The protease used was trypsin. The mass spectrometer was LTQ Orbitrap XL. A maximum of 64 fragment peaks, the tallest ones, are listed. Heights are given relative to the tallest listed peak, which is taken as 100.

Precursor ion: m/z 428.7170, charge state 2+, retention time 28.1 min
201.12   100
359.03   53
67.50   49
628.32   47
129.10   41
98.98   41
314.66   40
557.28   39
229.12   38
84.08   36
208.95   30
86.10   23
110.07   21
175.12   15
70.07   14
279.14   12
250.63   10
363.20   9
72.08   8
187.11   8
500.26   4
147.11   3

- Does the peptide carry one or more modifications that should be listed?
  No reportable modification.

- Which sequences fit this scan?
  DLAGHSTR 0.99

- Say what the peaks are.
  y1 +R	175.12
y3 +ST	363.20
y4 +H	500.26
y4++	250.63
y5 +G	557.28
y5++	279.14
y6 +A	628.32
y6++	314.66
b2 +DL	229.12
a2	201.12
Imm-L/I	86.10
Imm-H	110.07

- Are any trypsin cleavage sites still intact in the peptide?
  Missed cleavages: none.

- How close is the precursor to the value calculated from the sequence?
  Theoretical m/z = 428.7172, thus error = -0.5 ppm.